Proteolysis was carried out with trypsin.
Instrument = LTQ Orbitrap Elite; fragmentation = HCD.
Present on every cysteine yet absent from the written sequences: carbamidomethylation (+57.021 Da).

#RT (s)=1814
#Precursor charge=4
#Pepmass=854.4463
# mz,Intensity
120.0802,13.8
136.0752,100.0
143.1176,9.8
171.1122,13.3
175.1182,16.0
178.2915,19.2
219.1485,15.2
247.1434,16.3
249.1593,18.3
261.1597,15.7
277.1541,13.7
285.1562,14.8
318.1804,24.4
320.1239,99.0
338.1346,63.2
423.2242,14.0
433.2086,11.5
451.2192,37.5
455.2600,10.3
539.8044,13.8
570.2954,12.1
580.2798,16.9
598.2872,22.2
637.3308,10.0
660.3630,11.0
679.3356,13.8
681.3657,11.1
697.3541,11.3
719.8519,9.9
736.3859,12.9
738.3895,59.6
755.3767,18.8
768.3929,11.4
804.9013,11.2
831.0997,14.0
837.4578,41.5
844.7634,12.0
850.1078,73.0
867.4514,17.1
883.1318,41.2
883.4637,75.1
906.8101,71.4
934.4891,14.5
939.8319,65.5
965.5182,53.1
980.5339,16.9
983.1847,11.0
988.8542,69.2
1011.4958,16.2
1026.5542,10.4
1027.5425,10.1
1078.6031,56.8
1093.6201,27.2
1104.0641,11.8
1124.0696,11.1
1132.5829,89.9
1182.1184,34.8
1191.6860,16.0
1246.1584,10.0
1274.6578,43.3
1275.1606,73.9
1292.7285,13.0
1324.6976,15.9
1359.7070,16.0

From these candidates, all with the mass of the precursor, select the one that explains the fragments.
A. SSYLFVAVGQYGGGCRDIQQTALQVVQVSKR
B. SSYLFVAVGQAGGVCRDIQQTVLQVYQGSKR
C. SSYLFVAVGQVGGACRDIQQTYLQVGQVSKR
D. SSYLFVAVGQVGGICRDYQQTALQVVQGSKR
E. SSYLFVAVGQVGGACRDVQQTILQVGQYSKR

E, i.e. SSYLFVAVGQVGGACRDVQQTILQVGQYSKR. Per candidate, the matched b and y ions number 18 for A, 23 for B, 22 for C, 22 for D and 28 for E.

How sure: high, 99%
Fragment matches:
  120.0802 imm. F
  136.0752 imm. Y
  143.1176 int VA-CO
  171.1122 int VA
  175.1182 y_1
  219.1485 int FV-CO
  247.1434 int FV
  249.1593 int YL-CO
  261.1597 int LF
  277.1541 int YL
  285.1562 int VGQ
  318.1804 int FVA
  320.1239 b_3-H2O
  338.1346 b_3
  423.2242 a_4
  433.2086 b_4-H2O
  451.2192 b_4
  539.8044 y_9^2
  570.2954 a_5
  580.2798 b_5-H2O
  598.2872 b_5
  681.3657 y_5
  697.3541 b_6
  736.3859 y_19^3
  738.3895 y_6
  768.3929 b_7
  831.0997 y_22^3
  837.4578 y_7
  850.1078 y_23^3
  883.1318 y_24^3
  883.4637 y_24^3 isotope
  906.8101 y_25^3
  939.8319 y_26^3
  965.5182 y_8
  988.8542 y_27^3
  1026.5542 y_28^3
  1078.6031 y_9
  1104.0641 y_19^2
  1124.0696 y_20-NH3^2
  1132.5829 y_20^2
  1182.1184 y_21^2
  1191.6860 y_10
  1246.1584 y_22^2
  1274.6578 y_23^2
  1275.1606 y_23^2 isotope
  1292.7285 y_11
  1359.7070 y_25^2